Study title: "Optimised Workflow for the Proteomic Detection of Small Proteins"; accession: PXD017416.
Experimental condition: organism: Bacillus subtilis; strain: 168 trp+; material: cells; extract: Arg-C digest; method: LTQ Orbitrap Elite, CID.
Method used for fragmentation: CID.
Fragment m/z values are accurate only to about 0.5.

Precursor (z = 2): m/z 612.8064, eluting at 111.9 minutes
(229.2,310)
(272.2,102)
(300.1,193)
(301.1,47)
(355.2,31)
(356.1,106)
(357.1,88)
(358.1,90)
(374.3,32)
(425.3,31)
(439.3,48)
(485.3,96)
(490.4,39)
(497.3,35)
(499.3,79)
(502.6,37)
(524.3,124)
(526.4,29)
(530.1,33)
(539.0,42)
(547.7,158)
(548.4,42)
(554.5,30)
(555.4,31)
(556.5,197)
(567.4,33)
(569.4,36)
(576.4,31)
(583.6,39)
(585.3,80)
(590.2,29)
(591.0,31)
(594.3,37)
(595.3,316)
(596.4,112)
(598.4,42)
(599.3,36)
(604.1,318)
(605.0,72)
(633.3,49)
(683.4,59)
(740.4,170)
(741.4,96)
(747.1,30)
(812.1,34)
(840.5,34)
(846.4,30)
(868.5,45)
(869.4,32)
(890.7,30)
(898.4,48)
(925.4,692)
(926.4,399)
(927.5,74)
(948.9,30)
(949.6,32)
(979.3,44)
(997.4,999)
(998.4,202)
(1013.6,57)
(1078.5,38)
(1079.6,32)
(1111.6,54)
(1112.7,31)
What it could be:
  LWGQGPFYEK: confident, 99%
Modified residues: none | Chemical formula: C60H81N13O15 | Theoretical neutral mass: 1223.5975 Da | Precursor mass error: +0.6 ppm | Matched intensity: 41% | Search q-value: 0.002 | Precursor neutral mass: 1223.598 Da | Residues the ladder does not order: P6-F7, Y8-E9
Matched peaks: a2 at 272.2, b2 at 300.1, y3 at 439.3, b4 at 485.3, b5-H2O at 524.3, y9^2 at 556.5, precursor-H2O^2 at 604.1, y5 at 683.4, y6 at 740.4, y6 M+1 at 741.4, y7 at 868.5, y7 M+1 at 869.4, y8 at 925.4, y8 M+1 at 926.4, b9 at 1078.5, b9 M+1 at 1079.6, y9 at 1111.6, y9 M+1 at 1112.7